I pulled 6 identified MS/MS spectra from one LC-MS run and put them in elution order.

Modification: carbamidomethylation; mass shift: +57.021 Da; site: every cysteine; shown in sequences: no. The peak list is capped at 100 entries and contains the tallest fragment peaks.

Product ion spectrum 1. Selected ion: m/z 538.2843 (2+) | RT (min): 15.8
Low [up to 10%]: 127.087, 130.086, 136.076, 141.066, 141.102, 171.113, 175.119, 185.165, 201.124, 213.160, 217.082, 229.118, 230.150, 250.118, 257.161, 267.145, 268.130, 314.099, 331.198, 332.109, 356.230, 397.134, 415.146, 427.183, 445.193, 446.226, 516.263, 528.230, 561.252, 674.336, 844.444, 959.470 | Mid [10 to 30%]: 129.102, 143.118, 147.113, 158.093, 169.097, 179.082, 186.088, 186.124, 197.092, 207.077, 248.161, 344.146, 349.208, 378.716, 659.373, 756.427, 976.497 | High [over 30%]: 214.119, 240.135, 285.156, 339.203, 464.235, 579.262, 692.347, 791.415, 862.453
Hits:
* VNAVIDDTTK 99%
Marked peaks:
| m/z | ion |
|---|---|
| 147.113 | y1 |
| 248.161 | y2 |
| 349.208 | y3 |
| 464.235 | y4 |
| 579.262 | y5 |
| 692.347 | y6 |
| 791.415 | y7 |
| 862.453 | y8 |
| 976.497 | y9 |
| 214.119 | b2 |
| 285.156 | b3 |
| 129.102 | y1-H2O |
| 130.086 | y1-NH3 |
| 230.150 | y2-H2O |
| 331.198 | y3-H2O |
| 446.226 | y4-H2O |
| 561.252 | y5-H2O |
| 674.336 | y6-H2O |
| 844.444 | y8-H2O |
| 959.470 | y9-NH3 |
| 197.092 | b2-NH3 |
| 267.145 | b3-H2O |
| 268.130 | b3-NH3 |
| 186.124 | a2 |
| 257.161 | a3 |
| 143.118 | int. AV-CO |
| 158.093 | int. NA-CO |
| 171.113 | int. AV |
| 185.165 | int. VI-CO |
| 186.088 | int. NA |
| 201.124 | int. ID-CO |
| 213.160 | int. VI |
| 217.082 | int. DT |
| 229.118 | int. ID |
| 314.099 | int. DDT-H2O |
| 332.109 | int. DDT |
| 344.146 | int. IDD |
| 445.193 | int. IDDT |

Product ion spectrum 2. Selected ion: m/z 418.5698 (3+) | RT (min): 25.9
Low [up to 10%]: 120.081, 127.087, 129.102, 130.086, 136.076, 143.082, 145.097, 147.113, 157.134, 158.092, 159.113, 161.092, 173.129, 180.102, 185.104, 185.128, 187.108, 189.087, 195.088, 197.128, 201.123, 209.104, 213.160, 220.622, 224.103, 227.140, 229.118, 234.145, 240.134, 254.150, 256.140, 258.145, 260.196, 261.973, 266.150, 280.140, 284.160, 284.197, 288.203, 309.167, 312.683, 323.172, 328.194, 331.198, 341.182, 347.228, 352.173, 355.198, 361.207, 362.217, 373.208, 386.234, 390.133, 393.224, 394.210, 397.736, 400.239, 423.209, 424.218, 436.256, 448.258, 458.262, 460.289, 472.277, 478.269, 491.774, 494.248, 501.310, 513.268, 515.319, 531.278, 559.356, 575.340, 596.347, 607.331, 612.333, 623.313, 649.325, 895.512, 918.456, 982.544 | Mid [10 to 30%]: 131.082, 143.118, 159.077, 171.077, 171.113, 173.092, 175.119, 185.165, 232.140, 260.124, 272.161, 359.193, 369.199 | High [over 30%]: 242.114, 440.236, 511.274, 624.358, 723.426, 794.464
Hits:
* TGLSTAVLAAHGR 99%
Marked peaks:
| m/z | ion |
|---|---|
| 175.119 | y1 |
| 232.140 | y2 |
| 369.199 | y3 |
| 185.104 | y3++ |
| 440.236 | y4 |
| 220.622 | y4++ |
| 511.274 | y5 |
| 256.140 | y5++ |
| 624.358 | y6 |
| 312.683 | y6++ |
| 723.426 | y7 |
| 362.217 | y7++ |
| 794.464 | y8 |
| 397.736 | y8++ |
| 895.512 | y9 |
| 448.258 | y9++ |
| 982.544 | y10 |
| 491.774 | y10++ |
| 159.077 | b2 |
| 272.161 | b3 |
| 359.193 | b4 |
| 531.278 | b6 |
| 158.092 | y1-NH3 |
| 352.173 | y3-NH3 |
| 423.209 | y4-NH3 |
| 494.248 | y5-NH3 |
| 607.331 | y6-NH3 |
| 254.150 | b3-H2O |
| 341.182 | b4-H2O |
| 513.268 | b6-H2O |
| 612.333 | b7-H2O |
| 131.082 | a2 |
| 331.198 | a4 |
| 143.082 | int. AA |
| 143.118 | int. GL-CO |
| 145.097 | int. TA-CO |
| 157.134 | int. LA-CO |
| 161.092 | int. ST-CO |
| 171.077 | int. ST-H2O |
| 171.113 | int. GL |
| 173.092 | int. TA |
| 173.129 | int. LS-CO |
| 185.128 | int. LA |
| 185.165 | int. VL-CO |
| 189.087 | int. ST |
| 195.088 | int. HG |
| 201.123 | int. LS |
| 209.104 | int. AH |
| 213.160 | int. VL |
| 240.134 | int. GLS-H2O |
| 242.114 | int. STA-H2O |
| 258.145 | int. GLS |
| 260.124 | int. STA |
| 280.140 | int. AAH |
| 284.197 | int. AVL |
| 373.208 | int. LSTA |
| 393.224 | int. LAAH |

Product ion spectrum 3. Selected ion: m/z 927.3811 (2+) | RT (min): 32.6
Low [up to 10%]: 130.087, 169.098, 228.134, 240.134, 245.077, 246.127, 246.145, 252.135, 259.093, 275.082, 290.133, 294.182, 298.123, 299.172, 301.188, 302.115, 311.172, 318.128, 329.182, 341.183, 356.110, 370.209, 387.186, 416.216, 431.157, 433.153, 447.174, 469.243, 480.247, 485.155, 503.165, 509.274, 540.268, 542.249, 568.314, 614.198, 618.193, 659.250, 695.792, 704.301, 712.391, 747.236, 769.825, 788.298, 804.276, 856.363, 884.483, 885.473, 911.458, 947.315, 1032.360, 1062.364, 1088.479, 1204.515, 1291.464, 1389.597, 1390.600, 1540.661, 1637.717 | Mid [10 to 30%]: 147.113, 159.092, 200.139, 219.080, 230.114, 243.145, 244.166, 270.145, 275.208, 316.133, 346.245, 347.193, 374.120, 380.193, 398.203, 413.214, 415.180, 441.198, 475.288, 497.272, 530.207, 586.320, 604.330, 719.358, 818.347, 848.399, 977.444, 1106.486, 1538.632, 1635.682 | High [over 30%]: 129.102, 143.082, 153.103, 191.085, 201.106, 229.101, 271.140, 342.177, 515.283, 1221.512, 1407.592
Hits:
* SMPMWDEEEDEEAKK 99%
Marked peaks:
| m/z | ion |
|---|---|
| 147.113 | y1 |
| 275.208 | y2 |
| 346.245 | y3 |
| 475.288 | y4 |
| 604.330 | y5 |
| 719.358 | y6 |
| 848.399 | y7 |
| 977.444 | y8 |
| 1106.486 | y9 |
| 1221.512 | y10 |
| 1407.592 | y11 |
| 704.301 | y11++ |
| 1538.632 | y12 |
| 769.825 | y12++ |
| 1635.682 | y13 |
| 818.347 | y13++ |
| 219.080 | b2 |
| 316.133 | b3 |
| 447.174 | b4 |
| 129.102 | y1-H2O |
| 130.087 | y1-NH3 |
| 586.320 | y5-H2O |
| 1088.479 | y9-H2O |
| 695.792 | y11-NH3++ |
| 298.123 | b3-H2O |
| 191.085 | a2 |
| 311.172 | int. EAK-H2O |
| 329.182 | int. EAK |
| 356.110 | int. DEE-H2O |
| 374.120 | int. DEE |
| 415.180 | int. PMW |
| 431.157 | int. WDE |
| 433.153 | int. MWD |
| 503.165 | int. DEEE |
| 530.207 | int. PMWD |
| 659.250 | int. PMWDE |
| 788.298 | int. PMWDEE |
| 159.092 | Imm-W |

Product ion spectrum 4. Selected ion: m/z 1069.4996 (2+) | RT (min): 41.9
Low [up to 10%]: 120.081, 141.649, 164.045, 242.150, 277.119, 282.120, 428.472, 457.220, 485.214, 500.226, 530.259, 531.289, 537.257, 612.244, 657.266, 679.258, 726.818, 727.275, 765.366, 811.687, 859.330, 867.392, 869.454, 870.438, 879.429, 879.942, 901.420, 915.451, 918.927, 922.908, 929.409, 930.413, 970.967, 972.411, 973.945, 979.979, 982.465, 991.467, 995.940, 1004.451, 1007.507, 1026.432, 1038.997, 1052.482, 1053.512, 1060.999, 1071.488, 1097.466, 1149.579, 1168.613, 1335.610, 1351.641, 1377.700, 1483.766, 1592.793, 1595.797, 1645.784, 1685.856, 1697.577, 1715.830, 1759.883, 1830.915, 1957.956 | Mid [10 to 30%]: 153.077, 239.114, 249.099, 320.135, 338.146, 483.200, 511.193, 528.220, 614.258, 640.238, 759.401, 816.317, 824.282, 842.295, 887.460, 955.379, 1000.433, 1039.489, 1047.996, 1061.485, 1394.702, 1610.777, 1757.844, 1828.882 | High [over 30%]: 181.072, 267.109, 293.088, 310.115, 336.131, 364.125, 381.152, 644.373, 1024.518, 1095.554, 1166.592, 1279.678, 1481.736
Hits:
* (carb)-HEAFESDLAAHQDRVEQI 99%
Marked peaks:
| m/z | ion |
|---|---|
| 644.373 | y5 |
| 759.401 | y6 |
| 887.460 | y7 |
| 1024.518 | y8 |
| 1095.554 | y9 |
| 1166.592 | y10 |
| 1279.678 | y11 |
| 1394.702 | y12 |
| 1481.736 | y13 |
| 1610.777 | y14 |
| 1757.844 | y15 |
| 879.429 | y15++ |
| 1828.882 | y16 |
| 181.072 | b1 |
| 310.115 | b2 |
| 381.152 | b3 |
| 528.220 | b4 |
| 657.266 | b5 |
| 859.330 | b7 |
| 972.411 | b8 |
| 242.150 | y2-H2O |
| 869.454 | y7-H2O |
| 870.438 | y7-NH3 |
| 153.077 | a1 |
| 282.120 | a2 |
| 500.226 | a4 |
| 277.119 | int. FE |
| 537.257 | int. HQDR |
| 120.081 | Imm-F |

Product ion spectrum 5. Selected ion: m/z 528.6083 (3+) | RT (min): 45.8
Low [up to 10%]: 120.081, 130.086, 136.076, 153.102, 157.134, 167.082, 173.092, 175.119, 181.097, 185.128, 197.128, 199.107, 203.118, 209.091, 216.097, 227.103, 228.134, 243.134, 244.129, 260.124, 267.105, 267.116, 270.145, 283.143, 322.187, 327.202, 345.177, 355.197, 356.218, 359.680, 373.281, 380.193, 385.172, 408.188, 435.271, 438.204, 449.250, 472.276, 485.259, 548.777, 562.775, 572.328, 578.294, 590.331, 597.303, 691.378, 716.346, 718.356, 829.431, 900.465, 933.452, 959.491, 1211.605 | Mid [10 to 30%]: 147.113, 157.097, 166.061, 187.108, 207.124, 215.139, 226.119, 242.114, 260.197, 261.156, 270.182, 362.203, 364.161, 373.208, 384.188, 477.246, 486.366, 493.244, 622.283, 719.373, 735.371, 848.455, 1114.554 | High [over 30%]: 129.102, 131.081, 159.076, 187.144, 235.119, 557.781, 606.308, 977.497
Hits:
* SATLPHEILEMTNK 99%
Marked peaks:
| m/z | ion |
|---|---|
| 147.113 | y1 |
| 261.156 | y2 |
| 131.081 | y2++ |
| 362.203 | y3 |
| 493.244 | y4 |
| 622.283 | y5 |
| 735.371 | y6 |
| 848.455 | y7 |
| 977.497 | y8 |
| 1114.554 | y9 |
| 557.781 | y9++ |
| 1211.605 | y10 |
| 606.308 | y10++ |
| 159.076 | b2 |
| 260.124 | b3 |
| 373.208 | b4 |
| 129.102 | y1-H2O |
| 130.086 | y1-NH3 |
| 244.129 | y2-NH3 |
| 345.177 | y3-NH3 |
| 173.092 | y3-NH3++ |
| 959.491 | y8-H2O |
| 548.777 | y9-H2O++ |
| 597.303 | y10-H2O++ |
| 242.114 | b3-H2O |
| 355.197 | b4-H2O |
| 718.356 | b7-H2O |
| 359.680 | b7-H2O++ |
| 187.144 | int. TL-CO |
| 197.128 | int. TL-H2O |
| 207.124 | int. PH-CO |
| 215.139 | int. TL |
| 216.097 | int. TN |
| 235.119 | int. PH |
| 243.134 | int. EI |
| 356.218 | int. EIL |
| 364.161 | int. PHE |
| 380.193 | int. HEI |
| 449.250 | int. TLPH |
| 477.246 | int. LPHE |
| 485.259 | int. EILE |
| 590.331 | int. PHEIL |
| 719.373 | int. PHEILE |

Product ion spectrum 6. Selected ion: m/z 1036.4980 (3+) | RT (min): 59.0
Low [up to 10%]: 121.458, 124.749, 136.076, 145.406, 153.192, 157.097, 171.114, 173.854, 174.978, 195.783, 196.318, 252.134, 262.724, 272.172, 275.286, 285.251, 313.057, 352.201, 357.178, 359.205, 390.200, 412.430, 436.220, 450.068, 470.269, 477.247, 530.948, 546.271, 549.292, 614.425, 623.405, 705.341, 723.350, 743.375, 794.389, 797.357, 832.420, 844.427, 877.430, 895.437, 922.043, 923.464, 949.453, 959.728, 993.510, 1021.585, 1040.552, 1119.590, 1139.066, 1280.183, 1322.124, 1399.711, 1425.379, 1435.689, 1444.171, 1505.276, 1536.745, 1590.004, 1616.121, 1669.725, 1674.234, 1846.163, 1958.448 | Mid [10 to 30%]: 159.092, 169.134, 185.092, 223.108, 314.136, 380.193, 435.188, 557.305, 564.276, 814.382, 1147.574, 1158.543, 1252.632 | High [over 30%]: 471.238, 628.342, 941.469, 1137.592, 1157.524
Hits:
* SYPSPGPQPPGPSWTATFDPVPTDAPTSPR 90%
Marked peaks:
| m/z | ion |
|---|---|
| 272.172 | y2 |
| 359.205 | y3 |
| 557.305 | y5 |
| 628.342 | y6 |
| 743.375 | y7 |
| 844.427 | y8 |
| 941.469 | y9 |
| 471.238 | y9++ |
| 1040.552 | y10 |
| 1137.592 | y11 |
| 1252.632 | y12 |
| 1399.711 | y13 |
| 1147.574 | y22++ |
| 435.188 | b4 |
| 814.382 | b8 |
| 1435.689 | b14 |
| 1536.745 | b15 |
| 923.464 | y9-H2O |
| 1119.590 | y11-H2O |
| 1139.066 | y22-NH3++ |
| 797.357 | b8-NH3 |
| 223.108 | a2 |
| 157.097 | int. PS-CO |
| 185.092 | int. PS |
| 252.134 | int. PGP |
| 314.136 | int. PTD |
| 357.178 | int. APTS |
| 380.193 | int. PGPQ |
| 436.220 | int. PSPGP |
| 477.247 | int. PGPQP |
| 136.076 | Imm-Y |
| 159.092 | Imm-W |

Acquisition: Sample: Homo sapiens. Experimental condition: clinical group: histologically normal; time: adult; material: monocytes; extract: basic reversed-phase peptide fractionation; method: basic reversed-phase fractionation, LTQ Orbitrap Elite; fraction: 27. The technique used to fragment the peptides was HCD.